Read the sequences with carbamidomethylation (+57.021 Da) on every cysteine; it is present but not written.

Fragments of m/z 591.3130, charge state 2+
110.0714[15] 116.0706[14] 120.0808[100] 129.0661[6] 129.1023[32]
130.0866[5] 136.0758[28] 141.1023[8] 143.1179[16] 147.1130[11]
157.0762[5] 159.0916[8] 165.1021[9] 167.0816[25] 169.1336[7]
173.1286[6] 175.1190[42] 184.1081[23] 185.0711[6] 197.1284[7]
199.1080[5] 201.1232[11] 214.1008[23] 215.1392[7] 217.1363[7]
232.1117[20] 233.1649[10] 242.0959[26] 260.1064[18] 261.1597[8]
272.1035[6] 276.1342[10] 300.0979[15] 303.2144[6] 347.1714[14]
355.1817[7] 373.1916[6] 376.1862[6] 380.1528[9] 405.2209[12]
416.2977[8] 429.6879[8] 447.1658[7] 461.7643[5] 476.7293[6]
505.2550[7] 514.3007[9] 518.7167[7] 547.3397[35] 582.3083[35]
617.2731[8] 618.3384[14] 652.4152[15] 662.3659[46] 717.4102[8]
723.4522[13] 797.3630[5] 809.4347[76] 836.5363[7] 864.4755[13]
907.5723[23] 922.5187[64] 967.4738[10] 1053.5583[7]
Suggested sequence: QMIFDMLKR (confidence 99%)
PTMs: none; Chemical formula: C52H88N14O13S2; Share of listed intensity explained: 53%; Bond coverage: 8 of 8; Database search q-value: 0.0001
Fragment ions:
120.0808: Imm-F
175.1190: y1+
232.1117: a2+
233.1649: int(IF-CO)
242.0959: b2-H2O+
260.1064: b2+
261.1597: int(IF)
303.2144: y2+
355.1817: b3-H2O+
373.1916: b3+
376.1862: int(IFD)
405.2209: y6++
416.2977: y3+
461.7643: y7++
547.3397: y4+
582.3083: parent-H2O++
617.2731: b5-H2O+
662.3659: y5+
809.4347: y6+
922.5187: y7+
1053.5583: y8+

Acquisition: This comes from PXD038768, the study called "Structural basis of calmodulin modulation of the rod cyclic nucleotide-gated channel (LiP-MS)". The specimen is from Bos taurus. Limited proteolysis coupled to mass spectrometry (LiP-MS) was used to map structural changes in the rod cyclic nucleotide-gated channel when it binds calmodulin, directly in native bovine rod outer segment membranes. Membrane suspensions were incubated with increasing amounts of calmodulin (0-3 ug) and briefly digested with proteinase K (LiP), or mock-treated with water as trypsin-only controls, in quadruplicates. Conditions of this sample: material: rod outer segment membranes. Cleavage enzyme: trypsin. Note that the data were acquired on Orbitrap Exploris 480 with HCD fragmentation.